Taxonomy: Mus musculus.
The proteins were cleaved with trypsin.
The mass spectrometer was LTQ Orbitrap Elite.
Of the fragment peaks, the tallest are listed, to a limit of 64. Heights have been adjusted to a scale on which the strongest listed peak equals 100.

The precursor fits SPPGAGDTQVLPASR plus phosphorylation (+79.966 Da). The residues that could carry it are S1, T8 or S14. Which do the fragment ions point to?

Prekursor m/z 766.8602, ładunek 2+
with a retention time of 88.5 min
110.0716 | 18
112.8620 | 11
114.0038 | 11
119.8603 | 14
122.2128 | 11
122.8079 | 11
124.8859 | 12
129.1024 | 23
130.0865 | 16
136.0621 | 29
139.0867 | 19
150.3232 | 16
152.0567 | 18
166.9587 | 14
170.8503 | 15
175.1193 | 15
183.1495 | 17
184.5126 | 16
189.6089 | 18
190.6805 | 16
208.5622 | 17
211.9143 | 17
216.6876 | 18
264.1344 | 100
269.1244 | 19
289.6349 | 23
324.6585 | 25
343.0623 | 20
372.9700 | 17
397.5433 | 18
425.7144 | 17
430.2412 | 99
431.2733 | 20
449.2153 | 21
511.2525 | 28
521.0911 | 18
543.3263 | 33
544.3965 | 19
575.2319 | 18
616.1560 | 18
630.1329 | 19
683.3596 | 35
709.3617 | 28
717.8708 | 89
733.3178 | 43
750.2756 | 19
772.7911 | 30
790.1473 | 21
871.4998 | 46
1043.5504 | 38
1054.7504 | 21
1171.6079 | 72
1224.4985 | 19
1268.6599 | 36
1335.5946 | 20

The site is S1: S(+79.97)PPGAGDTQVLPASR. The ions y8+ at 871.4998, y10+ at 1043.5504 and y12+ at 1171.6079 fit S1 and not T8. Placement on S1 fits y4+ at 430.2412, y8+ at 871.4998 and y12+ at 1171.6079; placement on S14 does not.

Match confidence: 0.99
Fragment ions: 175.12 -> y1+, 430.24 -> y4+, 543.33 -> y5+, 871.50 -> y8+, 1043.55 -> y10+, 1171.61 -> y12+, 1268.66 -> y13+, 683.36 -> y14++, 264.13 -> b3-H3PO4+, 449.22 -> b6-H3PO4+, 717.87 -> prec-H3PO4++